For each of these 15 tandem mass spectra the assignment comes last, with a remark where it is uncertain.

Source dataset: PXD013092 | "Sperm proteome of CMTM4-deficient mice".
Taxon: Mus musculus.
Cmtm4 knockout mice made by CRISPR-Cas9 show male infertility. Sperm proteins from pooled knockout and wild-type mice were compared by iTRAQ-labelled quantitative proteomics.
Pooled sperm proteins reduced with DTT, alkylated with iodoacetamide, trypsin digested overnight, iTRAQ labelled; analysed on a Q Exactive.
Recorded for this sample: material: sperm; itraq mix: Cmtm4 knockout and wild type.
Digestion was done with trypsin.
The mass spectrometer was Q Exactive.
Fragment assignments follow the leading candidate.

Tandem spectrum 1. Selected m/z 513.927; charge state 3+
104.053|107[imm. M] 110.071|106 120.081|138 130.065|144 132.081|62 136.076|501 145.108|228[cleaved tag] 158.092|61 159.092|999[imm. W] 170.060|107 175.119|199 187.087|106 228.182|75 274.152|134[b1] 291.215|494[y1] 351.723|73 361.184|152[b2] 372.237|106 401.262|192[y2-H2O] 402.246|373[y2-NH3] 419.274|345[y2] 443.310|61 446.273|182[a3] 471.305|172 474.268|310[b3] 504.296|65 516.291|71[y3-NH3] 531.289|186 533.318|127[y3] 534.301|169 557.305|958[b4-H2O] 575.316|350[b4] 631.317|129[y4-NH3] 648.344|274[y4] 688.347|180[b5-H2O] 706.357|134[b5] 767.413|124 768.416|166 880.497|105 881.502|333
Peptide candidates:
#1 [iTRAQ4plex]-ESLTMWN[Deamidated]NQK[iTRAQ4plex] 0.60
#2 [iTRAQ4plex]-ESLTMWNN[Deamidated]QK[iTRAQ4plex] 0.35
Localization is not certain.

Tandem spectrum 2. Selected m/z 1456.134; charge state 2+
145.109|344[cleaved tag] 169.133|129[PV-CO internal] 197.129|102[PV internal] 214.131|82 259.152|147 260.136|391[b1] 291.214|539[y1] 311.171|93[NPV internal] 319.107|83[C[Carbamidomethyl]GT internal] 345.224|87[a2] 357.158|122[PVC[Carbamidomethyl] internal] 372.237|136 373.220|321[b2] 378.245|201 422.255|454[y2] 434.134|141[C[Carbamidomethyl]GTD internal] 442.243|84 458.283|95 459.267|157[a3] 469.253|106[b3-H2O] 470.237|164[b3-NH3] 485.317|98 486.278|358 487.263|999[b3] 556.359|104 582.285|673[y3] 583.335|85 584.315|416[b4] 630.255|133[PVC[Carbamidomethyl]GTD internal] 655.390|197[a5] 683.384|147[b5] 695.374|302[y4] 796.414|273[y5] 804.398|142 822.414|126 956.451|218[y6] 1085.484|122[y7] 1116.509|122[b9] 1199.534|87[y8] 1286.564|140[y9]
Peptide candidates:
#1 [iTRAQ4plex]-N[Deamidated]LNPVC[Carbamidomethyl]GTDMNTYSNEC[Carbamidomethyl]TLC[Carbamidomethyl]MK[iTRAQ4plex] 0.60
#2 [iTRAQ4plex]-NLN[Deamidated]PVC[Carbamidomethyl]GTDMNTYSNEC[Carbamidomethyl]TLC[Carbamidomethyl]MK[iTRAQ4plex] 0.40
Localization is not certain.

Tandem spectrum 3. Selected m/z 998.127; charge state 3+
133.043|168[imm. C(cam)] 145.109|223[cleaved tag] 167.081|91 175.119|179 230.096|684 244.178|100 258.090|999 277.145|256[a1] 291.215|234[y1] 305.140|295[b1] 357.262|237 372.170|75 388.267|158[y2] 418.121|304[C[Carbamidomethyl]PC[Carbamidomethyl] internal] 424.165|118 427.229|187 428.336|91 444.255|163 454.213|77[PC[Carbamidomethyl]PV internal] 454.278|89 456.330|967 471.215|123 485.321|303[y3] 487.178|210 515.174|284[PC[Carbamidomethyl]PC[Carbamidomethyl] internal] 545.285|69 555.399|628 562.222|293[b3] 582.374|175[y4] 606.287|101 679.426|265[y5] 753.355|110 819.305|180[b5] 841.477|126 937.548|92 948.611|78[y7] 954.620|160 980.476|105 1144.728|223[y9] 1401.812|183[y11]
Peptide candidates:
#1 [iTRAQ4plex]-C[Carbamidomethyl]PC[Carbamidomethyl]PC[Carbamidomethyl]PC[Carbamidomethyl]PC[Carbamidomethyl]PC[Carbamidomethyl]PC[Carbamidomethyl]PVIRPPPPK[iTRAQ4plex] with an M+1 precursor 0.99
Chemical formula: C121[13C]6H203N35[15N]2O32S7
Bonds covered: 11 of 21

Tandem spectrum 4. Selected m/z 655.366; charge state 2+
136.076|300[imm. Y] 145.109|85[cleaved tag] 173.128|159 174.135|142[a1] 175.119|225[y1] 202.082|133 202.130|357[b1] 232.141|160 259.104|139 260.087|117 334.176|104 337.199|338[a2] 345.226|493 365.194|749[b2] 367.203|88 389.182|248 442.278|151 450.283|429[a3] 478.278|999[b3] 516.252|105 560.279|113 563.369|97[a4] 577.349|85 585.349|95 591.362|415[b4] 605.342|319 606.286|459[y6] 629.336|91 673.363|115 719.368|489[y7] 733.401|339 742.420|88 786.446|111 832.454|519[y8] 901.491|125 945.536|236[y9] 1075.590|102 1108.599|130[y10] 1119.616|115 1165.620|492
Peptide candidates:
#1 [iTRAQ4plex]-GYLLIGSATS[Formyl]R 0.35
#2 [iTRAQ4plex]-GYLLIGS[Formyl]ATSR 0.35
#3 [iTRAQ4plex]-GYLLIGSAT[Formyl]SR 0.15
Localization is not certain.

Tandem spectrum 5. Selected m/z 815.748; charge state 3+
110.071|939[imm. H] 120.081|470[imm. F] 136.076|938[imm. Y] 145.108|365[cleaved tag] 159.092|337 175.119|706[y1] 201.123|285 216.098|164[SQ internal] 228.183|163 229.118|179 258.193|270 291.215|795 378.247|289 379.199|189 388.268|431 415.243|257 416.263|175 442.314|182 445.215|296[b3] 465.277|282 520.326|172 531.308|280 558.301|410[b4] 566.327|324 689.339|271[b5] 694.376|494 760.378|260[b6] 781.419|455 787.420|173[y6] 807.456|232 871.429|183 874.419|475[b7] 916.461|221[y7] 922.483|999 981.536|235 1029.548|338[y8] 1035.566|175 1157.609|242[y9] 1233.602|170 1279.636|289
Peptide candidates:
#1 [iTRAQ4plex]-DGQLMANLYHQLESQLHFR with an M+1 precursor 0.99
Chemical formula: C105[13C]3H166N31[15N]O31S
Bonds covered: 10 of 18

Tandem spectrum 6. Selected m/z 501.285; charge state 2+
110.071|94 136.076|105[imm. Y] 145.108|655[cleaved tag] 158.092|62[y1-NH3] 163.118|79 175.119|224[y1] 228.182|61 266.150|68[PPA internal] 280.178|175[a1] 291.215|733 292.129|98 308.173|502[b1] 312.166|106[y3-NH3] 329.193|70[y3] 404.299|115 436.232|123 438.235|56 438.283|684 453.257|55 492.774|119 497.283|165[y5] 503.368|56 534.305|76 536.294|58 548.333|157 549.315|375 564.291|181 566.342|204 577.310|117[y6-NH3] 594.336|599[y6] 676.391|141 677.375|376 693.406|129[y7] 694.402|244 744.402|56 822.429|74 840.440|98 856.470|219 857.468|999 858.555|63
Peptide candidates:
#1 [iTRAQ4plex]-YVPPAPGR with an M+1 precursor 0.90
Chemical formula: C44[13C]3H73N12[15N]O11
Bonds covered: 5 of 7

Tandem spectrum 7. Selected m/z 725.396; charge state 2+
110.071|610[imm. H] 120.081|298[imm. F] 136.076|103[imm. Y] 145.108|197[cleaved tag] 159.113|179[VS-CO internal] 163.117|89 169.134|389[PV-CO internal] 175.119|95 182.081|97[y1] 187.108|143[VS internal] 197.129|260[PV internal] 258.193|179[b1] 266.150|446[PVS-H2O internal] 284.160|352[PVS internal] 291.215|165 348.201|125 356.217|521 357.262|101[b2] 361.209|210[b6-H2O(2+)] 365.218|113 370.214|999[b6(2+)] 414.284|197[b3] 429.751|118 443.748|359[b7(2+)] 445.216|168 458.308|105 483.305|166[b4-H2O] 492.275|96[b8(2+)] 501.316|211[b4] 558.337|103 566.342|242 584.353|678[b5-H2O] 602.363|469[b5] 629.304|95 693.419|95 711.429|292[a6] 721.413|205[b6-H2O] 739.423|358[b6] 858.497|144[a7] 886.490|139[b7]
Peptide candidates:
#1 [iTRAQ4plex]-IVGSTHFPVSVY 0.99
Chemical formula: C66[13C]3H104N15[15N]O18
Bonds covered: 9 of 11
Termini: one end was not made by the enzyme

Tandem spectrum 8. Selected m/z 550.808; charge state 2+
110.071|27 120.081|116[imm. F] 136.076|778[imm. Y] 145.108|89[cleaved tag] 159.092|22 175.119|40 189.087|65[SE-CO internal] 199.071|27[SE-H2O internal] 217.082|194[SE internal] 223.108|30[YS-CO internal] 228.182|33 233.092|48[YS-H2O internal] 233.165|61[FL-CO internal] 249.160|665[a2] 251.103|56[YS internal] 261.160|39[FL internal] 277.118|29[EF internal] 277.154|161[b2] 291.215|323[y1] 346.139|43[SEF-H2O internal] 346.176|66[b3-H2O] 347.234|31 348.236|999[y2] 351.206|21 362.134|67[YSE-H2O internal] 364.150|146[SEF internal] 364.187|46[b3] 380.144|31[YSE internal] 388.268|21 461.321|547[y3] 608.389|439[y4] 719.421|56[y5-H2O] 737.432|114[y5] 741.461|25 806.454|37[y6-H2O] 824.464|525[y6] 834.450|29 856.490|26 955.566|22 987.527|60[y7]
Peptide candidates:
#1 LYSEFLGK[iTRAQ4plex] 0.99
Chemical formula: C50[13C]3H81N10[15N]O14
Bonds covered: 7 of 7

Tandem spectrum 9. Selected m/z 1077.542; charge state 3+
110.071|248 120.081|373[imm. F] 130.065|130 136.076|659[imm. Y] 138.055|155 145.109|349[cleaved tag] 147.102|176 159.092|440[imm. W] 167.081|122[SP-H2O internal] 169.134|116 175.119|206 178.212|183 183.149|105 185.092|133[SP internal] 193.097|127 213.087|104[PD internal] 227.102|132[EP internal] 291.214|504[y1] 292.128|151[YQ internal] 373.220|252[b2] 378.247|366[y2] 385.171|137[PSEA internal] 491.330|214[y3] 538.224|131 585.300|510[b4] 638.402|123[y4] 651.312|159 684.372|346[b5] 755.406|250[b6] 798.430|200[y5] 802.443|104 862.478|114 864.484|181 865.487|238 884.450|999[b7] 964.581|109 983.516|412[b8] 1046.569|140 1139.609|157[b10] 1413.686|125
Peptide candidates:
#1 [iTRAQ4plex]-VEPDVAEVVGYQWLSPSEATEC[Carbamidomethyl]FLSK[iTRAQ4plex] with an M+2 precursor 0.90
Chemical formula: C140[13C]6H222N32[15N]2O46S
Bonds covered: 12 of 25

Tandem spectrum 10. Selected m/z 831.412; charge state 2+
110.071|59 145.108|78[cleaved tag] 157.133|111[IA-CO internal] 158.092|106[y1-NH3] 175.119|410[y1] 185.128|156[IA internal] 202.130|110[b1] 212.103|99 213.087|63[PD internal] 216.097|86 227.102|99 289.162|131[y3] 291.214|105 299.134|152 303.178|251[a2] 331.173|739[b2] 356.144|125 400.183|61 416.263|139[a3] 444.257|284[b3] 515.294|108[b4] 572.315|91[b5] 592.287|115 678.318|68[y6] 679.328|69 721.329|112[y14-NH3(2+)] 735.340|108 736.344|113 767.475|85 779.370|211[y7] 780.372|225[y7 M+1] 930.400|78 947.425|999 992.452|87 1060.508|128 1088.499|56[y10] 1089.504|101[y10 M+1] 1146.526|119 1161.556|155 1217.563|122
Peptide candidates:
#1 [iTRAQ4plex]-GEIAGPPDTPYEGGR with an M+2 precursor 0.99
Chemical formula: C69[13C]3H110N19[15N]O25
Bonds covered: 9 of 14

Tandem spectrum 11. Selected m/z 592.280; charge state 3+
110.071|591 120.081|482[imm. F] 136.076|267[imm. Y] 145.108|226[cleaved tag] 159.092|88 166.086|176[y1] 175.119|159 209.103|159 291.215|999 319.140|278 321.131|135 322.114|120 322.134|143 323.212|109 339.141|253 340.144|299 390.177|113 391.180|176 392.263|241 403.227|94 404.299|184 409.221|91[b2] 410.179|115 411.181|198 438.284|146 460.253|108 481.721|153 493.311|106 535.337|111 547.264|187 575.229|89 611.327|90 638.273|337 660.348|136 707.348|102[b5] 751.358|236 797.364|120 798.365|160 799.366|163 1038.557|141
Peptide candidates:
#1 [iTRAQ4plex]-YTPSNESGAAASESLF 0.60
#2 other 0.40

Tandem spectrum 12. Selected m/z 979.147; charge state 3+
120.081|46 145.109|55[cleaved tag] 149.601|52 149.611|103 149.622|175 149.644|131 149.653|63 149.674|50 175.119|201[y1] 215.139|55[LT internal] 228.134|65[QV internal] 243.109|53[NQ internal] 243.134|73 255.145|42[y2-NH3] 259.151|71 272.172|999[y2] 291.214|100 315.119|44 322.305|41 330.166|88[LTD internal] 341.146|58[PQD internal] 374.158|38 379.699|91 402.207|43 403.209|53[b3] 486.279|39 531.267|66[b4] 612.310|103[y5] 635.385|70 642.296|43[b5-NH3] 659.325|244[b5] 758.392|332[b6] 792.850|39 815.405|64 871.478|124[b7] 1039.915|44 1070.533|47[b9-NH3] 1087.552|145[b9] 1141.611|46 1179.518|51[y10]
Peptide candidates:
#1 [iTRAQ4plex]-SGNQQVLTDVQNLVDESSYTPQDPR with an M+1 precursor 0.90
Chemical formula: C120[13C]3H196N35[15N]O47
Bonds covered: 10 of 24

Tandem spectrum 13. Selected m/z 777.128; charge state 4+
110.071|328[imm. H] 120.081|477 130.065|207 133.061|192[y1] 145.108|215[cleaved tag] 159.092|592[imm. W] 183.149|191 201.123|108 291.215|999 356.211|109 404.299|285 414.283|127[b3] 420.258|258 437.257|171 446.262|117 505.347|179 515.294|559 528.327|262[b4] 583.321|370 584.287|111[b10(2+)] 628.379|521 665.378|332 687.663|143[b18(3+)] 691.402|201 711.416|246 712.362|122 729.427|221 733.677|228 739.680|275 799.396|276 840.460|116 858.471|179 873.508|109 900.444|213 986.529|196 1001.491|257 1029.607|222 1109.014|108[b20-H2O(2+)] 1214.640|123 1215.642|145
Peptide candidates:
#1 [iTRAQ4plex]-LGVNPTSC[Carbamidomethyl]HGWVLGEHGDSSVPIWSGVN 0.60
#2 other 0.40

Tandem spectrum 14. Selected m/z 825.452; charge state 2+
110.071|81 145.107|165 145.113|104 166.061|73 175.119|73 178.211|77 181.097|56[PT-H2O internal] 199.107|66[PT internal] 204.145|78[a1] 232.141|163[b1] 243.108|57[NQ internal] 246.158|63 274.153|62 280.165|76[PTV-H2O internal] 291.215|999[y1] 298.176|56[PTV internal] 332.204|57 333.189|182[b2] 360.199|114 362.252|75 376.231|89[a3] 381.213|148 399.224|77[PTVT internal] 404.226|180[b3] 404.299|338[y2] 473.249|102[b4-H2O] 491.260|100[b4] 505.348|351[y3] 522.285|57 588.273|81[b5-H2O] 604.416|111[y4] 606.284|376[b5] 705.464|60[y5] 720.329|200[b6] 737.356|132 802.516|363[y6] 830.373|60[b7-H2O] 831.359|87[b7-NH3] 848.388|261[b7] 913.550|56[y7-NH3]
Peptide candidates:
#1 [iTRAQ4plex]-STASDNQPTVTIK[iTRAQ4plex] 0.99
Chemical formula: C64[13C]6H120N18[15N]2O25
Bonds covered: 12 of 12
Termini: one end was not made by the enzyme

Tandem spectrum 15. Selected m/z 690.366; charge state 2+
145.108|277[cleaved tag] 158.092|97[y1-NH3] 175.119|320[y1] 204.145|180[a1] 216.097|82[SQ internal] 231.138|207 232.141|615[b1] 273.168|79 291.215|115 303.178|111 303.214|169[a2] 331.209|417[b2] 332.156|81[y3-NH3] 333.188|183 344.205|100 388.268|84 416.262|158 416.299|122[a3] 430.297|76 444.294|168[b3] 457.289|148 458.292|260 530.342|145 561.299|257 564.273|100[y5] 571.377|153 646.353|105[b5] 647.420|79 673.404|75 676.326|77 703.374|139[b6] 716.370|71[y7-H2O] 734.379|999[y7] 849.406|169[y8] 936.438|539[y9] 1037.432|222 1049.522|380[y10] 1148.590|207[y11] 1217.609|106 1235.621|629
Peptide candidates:
#1 [iTRAQ4plex]-SVLSDGISQSSR 0.99
Chemical formula: C53[13C]3H98N17[15N]O22
Bonds covered: 8 of 11
Termini: one end was not made by the enzyme